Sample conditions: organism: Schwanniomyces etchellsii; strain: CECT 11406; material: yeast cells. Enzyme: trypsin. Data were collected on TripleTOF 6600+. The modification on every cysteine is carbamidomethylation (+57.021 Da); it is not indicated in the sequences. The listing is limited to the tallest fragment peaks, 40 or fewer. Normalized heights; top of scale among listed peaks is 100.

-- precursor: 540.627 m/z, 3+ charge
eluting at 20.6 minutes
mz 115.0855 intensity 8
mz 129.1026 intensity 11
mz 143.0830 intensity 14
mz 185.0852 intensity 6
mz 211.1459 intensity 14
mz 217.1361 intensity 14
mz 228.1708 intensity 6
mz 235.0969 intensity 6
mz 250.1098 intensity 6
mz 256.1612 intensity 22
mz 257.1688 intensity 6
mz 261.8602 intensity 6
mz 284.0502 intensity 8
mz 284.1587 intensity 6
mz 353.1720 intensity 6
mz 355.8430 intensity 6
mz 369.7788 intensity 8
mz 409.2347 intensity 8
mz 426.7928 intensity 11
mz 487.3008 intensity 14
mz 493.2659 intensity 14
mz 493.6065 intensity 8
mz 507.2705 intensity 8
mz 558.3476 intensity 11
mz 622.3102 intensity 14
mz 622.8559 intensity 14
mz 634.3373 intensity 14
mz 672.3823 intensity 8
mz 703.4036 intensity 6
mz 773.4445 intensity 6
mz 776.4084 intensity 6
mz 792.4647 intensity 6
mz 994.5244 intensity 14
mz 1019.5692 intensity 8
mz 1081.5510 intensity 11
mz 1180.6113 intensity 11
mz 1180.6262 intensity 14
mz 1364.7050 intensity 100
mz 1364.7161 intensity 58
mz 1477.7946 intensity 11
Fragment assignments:
792.4647,y7
994.5244,y9
1081.5510,y10
1180.6262,y11
634.3373,y12^2+
1364.7050,y13
1477.7946,y14
143.0830,b2
256.1612,b3
129.1026,y1-H2O
115.0855,a2
228.1708,a3
211.1459,internal-LP
Peptide: AALPSVSSDEVKAFAK
Match confidence: 0.90
Also possible: n/a
Mods: none; Elemental formula: C72H118N18O24; Calculated mass: 1618.8566 Da; Backbone bonds with an ion: 7 of 15; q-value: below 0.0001; Precursor neutral mass: 1618.859 Da